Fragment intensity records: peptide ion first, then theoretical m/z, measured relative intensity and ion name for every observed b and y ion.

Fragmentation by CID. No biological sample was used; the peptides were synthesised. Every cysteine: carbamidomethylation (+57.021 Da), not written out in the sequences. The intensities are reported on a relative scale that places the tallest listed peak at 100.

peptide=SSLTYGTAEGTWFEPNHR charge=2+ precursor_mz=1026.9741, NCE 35
m/z 389.203 intensiteit 3 b4 / m/z 523.274 intensiteit 100 y4 / m/z 552.266 intensiteit 6 b5 / m/z 572.270 intensiteit 6 y9²⁺ / m/z 609.288 intensiteit 6 b6 / m/z 652.316 intensiteit 34 y5
m/z 710.336 intensiteit 6 b7 / m/z 722.834 intensiteit 3 y12²⁺ / m/z 751.345 intensiteit 23 y13²⁺ / m/z 781.373 intensiteit 9 b8 / m/z 799.385 intensiteit 54 y6 / m/z 832.876 intensiteit 20 y14²⁺
m/z 883.400 intensiteit 17 y15²⁺ / m/z 910.415 intensiteit 9 b9 / m/z 939.918 intensiteit 26 b17²⁺ / m/z 967.437 intensiteit 9 b10 / m/z 983.458 intensiteit 11 y17²⁺ / m/z 985.464 intensiteit 80 y7
m/z 1068.484 intensiteit 6 b11 / m/z 1086.512 intensiteit 23 y8 / m/z 1143.533 intensiteit 91 y9 / m/z 1254.564 intensiteit 11 b12 / m/z 1272.576 intensiteit 49 y10 / m/z 1343.613 intensiteit 34 y11
m/z 1401.632 intensiteit 6 b13 / m/z 1444.660 intensiteit 11 y12 / m/z 1501.682 intensiteit 43 y13 / m/z 1530.675 intensiteit 14 b14 / m/z 1664.745 intensiteit 9 y14 / m/z 1765.793 intensiteit 6 y15
m/z 1878.829 intensiteit 9 b17

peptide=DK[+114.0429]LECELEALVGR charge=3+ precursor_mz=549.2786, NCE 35
m/z 175.119 intensiteit 4 y1 / m/z 222.650 intensiteit 2 y4²⁺ / m/z 232.140 intensiteit 45 y2 / m/z 258.169 intensiteit 3 y5²⁺ / m/z 322.690 intensiteit 5 y6²⁺ / m/z 331.209 intensiteit 100 y3
m/z 358.172 intensiteit 13 b2 / m/z 379.232 intensiteit 12 y7²⁺ / m/z 380.668 intensiteit 2 b5²⁺ / m/z 444.293 intensiteit 72 y4 / m/z 445.190 intensiteit 27 b6²⁺ / m/z 471.256 intensiteit 20 b3
m/z 501.732 intensiteit 48 b7²⁺ / m/z 515.330 intensiteit 93 y5 / m/z 523.769 intensiteit 15 y9²⁺ / m/z 566.253 intensiteit 57 b8²⁺ / m/z 588.290 intensiteit 13 y10²⁺ / m/z 600.299 intensiteit 15 b4
m/z 601.772 intensiteit 77 b9²⁺ / m/z 644.373 intensiteit 80 y6 / m/z 644.832 intensiteit 37 y11²⁺ / m/z 658.314 intensiteit 81 b10²⁺ / m/z 707.848 intensiteit 46 b11²⁺ / m/z 736.359 intensiteit 14 b12²⁺
m/z 757.457 intensiteit 8 y7 / m/z 760.329 intensiteit 7 b5 / m/z 765.901 intensiteit 3 y12²⁺ / m/z 886.499 intensiteit 1 y8 / m/z 889.372 intensiteit 19 b6 / m/z 1002.456 intensiteit 11 b7
m/z 1131.499 intensiteit 3 b8 / m/z 1202.536 intensiteit 6 b9

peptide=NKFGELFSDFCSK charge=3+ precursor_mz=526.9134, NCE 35
m/z 197.591 intensiteit 2 y3²⁺ / m/z 234.145 intensiteit 4 y2 / m/z 243.145 intensiteit 5 b2 / m/z 271.126 intensiteit 2 y4²⁺ / m/z 288.642 intensiteit 1 b5²⁺ / m/z 328.639 intensiteit 5 y5²⁺
m/z 345.184 intensiteit 7 b6²⁺ / m/z 372.155 intensiteit 70 y6²⁺ / m/z 390.214 intensiteit 18 b3 / m/z 394.175 intensiteit 10 y3 / m/z 418.719 intensiteit 100 b7²⁺ / m/z 445.689 intensiteit 46 y7²⁺
m/z 447.235 intensiteit 6 b4 / m/z 462.235 intensiteit 41 b8²⁺ / m/z 502.231 intensiteit 31 y8²⁺ / m/z 519.748 intensiteit 2 b9²⁺ / m/z 541.244 intensiteit 28 y4 / m/z 566.753 intensiteit 30 y9²⁺
m/z 576.278 intensiteit 25 b5 / m/z 593.282 intensiteit 8 b10²⁺ / m/z 595.263 intensiteit 6 y10²⁺ / m/z 656.271 intensiteit 31 y5 / m/z 668.798 intensiteit 6 y11²⁺ / m/z 673.298 intensiteit 10 b11²⁺
m/z 689.362 intensiteit 67 b6 / m/z 716.814 intensiteit 12 b12²⁺ / m/z 732.845 intensiteit 12 y12²⁺ / m/z 743.303 intensiteit 71 y6 / m/z 836.430 intensiteit 27 b7 / m/z 890.371 intensiteit 5 y7
m/z 923.462 intensiteit 3 b8

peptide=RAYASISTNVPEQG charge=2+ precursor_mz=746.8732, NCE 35
m/z 430.193 intensiteit 48 y4 / m/z 462.246 intensiteit 2 b4 / m/z 529.262 intensiteit 4 y5 / m/z 549.278 intensiteit 3 b5 / m/z 643.305 intensiteit 5 y6 / m/z 662.362 intensiteit 9 b6
m/z 709.357 intensiteit 10 b13²⁺ / m/z 831.384 intensiteit 6 y8 / m/z 850.442 intensiteit 3 b8 / m/z 964.485 intensiteit 6 b9 / m/z 1031.500 intensiteit 1 y10 / m/z 1063.553 intensiteit 100 b10
m/z 1289.648 intensiteit 2 b12

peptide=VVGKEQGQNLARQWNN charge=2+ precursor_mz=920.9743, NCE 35
m/z 384.261 intensiteit 4 b4 / m/z 413.725 intensiteit 1 b8²⁺ / m/z 433.183 intensiteit 8 y3 / m/z 513.303 intensiteit 11 b5 / m/z 527.288 intensiteit 2 b10²⁺ / m/z 561.242 intensiteit 2 y4
m/z 572.286 intensiteit 2 y9²⁺ / m/z 640.857 intensiteit 3 b12²⁺ / m/z 641.362 intensiteit 12 b6 / m/z 698.383 intensiteit 15 b7 / m/z 704.886 intensiteit 14 b13²⁺ / m/z 717.343 intensiteit 26 y5
m/z 729.348 intensiteit 2 y12²⁺ / m/z 788.380 intensiteit 43 y6 / m/z 793.395 intensiteit 11 y13²⁺ / m/z 797.926 intensiteit 36 b14²⁺ / m/z 821.906 intensiteit 54 y14²⁺ / m/z 826.442 intensiteit 9 b8
m/z 854.948 intensiteit 100 b15²⁺ / m/z 871.440 intensiteit 17 y15²⁺ / m/z 901.464 intensiteit 11 y7 / m/z 940.485 intensiteit 6 b9 / m/z 1015.507 intensiteit 14 y8 / m/z 1053.569 intensiteit 13 b10
m/z 1124.606 intensiteit 16 b11 / m/z 1143.565 intensiteit 5 y9 / m/z 1200.587 intensiteit 18 y10 / m/z 1280.707 intensiteit 20 b12 / m/z 1328.645 intensiteit 15 y11 / m/z 1408.766 intensiteit 12 b13
m/z 1457.688 intensiteit 13 y12 / m/z 1642.804 intensiteit 2 y14

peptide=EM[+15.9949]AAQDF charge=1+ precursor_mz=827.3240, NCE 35
m/z 277.085 intensiteit 2 b2 / m/z 348.122 intensiteit 12 b3 / m/z 409.172 intensiteit 55 y3 / m/z 419.159 intensiteit 43 b4 / m/z 480.209 intensiteit 22 y4 / m/z 547.218 intensiteit 73 b5
m/z 551.246 intensiteit 58 y5 / m/z 662.245 intensiteit 100 b6 / m/z 698.281 intensiteit 8 y6

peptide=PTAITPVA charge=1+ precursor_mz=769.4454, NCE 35
m/z 270.145 intensiteit 6 b3 / m/z 286.176 intensiteit 16 y3 / m/z 383.229 intensiteit 18 b4 / m/z 387.224 intensiteit 26 y4 / m/z 484.277 intensiteit 100 b5 / m/z 500.308 intensiteit 2 y5
m/z 571.345 intensiteit 2 y6 / m/z 581.329 intensiteit 6 b6 / m/z 680.398 intensiteit 41 b7

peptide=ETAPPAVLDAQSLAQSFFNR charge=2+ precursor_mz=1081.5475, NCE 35
m/z 436.230 intensiteit 3 y3 / m/z 583.299 intensiteit 3 y4 / m/z 666.346 intensiteit 4 b7 / m/z 670.331 intensiteit 8 y5 / m/z 779.430 intensiteit 2 b8 / m/z 798.389 intensiteit 7 y6
m/z 869.426 intensiteit 12 y7 / m/z 894.457 intensiteit 1 b9 / m/z 930.984 intensiteit 100 y17²⁺ / m/z 965.494 intensiteit 1 b10 / m/z 966.502 intensiteit 10 y18²⁺ / m/z 982.510 intensiteit 4 y8
m/z 1069.542 intensiteit 6 y9 / m/z 1180.584 intensiteit 1 b12 / m/z 1197.601 intensiteit 4 y10 / m/z 1268.638 intensiteit 5 y11 / m/z 1293.668 intensiteit 2 b13 / m/z 1364.706 intensiteit 2 b14
m/z 1383.665 intensiteit 8 y12 / m/z 1492.764 intensiteit 2 b15 / m/z 1496.749 intensiteit 12 y13 / m/z 1595.818 intensiteit 3 y14 / m/z 1763.907 intensiteit 1 y16

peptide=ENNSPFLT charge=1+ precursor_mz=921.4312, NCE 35
m/z 358.136 intensiteit 5 b3 / m/z 380.218 intensiteit 2 y3 / m/z 445.168 intensiteit 5 b4 / m/z 477.271 intensiteit 48 y4 / m/z 542.221 intensiteit 4 b5 / m/z 564.303 intensiteit 7 y5
m/z 678.346 intensiteit 7 y6 / m/z 689.289 intensiteit 10 b6 / m/z 792.389 intensiteit 1 y7 / m/z 802.373 intensiteit 100 b7

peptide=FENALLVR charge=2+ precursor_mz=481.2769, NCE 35
m/z 175.119 intensiteit 8 y1 / m/z 274.187 intensiteit 14 y2 / m/z 277.118 intensiteit 42 b2 / m/z 343.221 intensiteit 2 y6²⁺ / m/z 387.271 intensiteit 30 y3 / m/z 391.161 intensiteit 10 b3
m/z 407.743 intensiteit 2 y7²⁺ / m/z 462.198 intensiteit 18 b4 / m/z 500.355 intensiteit 29 y4 / m/z 571.393 intensiteit 18 y5 / m/z 575.282 intensiteit 11 b5 / m/z 685.436 intensiteit 100 y6
m/z 688.366 intensiteit 7 b6 / m/z 787.435 intensiteit 4 b7 / m/z 814.478 intensiteit 6 y7

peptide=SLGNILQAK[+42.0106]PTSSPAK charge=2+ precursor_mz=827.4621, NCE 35
m/z 315.203 intensiteit 6 y3 / m/z 372.188 intensiteit 3 b4 / m/z 402.235 intensiteit 6 y4 / m/z 485.272 intensiteit 11 b5 / m/z 489.267 intensiteit 4 y5 / m/z 585.330 intensiteit 2 y11²⁺
m/z 590.314 intensiteit 2 y6 / m/z 598.356 intensiteit 7 b6 / m/z 641.872 intensiteit 1 y12²⁺ / m/z 687.367 intensiteit 100 y7 / m/z 698.893 intensiteit 3 y13²⁺ / m/z 718.891 intensiteit 2 b14²⁺
m/z 726.414 intensiteit 7 b7 / m/z 727.404 intensiteit 12 y14²⁺ / m/z 797.452 intensiteit 12 b8 / m/z 857.473 intensiteit 48 y8 / m/z 928.510 intensiteit 50 y9 / m/z 967.557 intensiteit 32 b9
m/z 1056.568 intensiteit 52 y10 / m/z 1165.658 intensiteit 3 b11 / m/z 1169.652 intensiteit 60 y11 / m/z 1252.690 intensiteit 4 b12 / m/z 1282.737 intensiteit 6 y12 / m/z 1339.722 intensiteit 8 b13
m/z 1453.801 intensiteit 1 y14 / m/z 1507.812 intensiteit 3 b15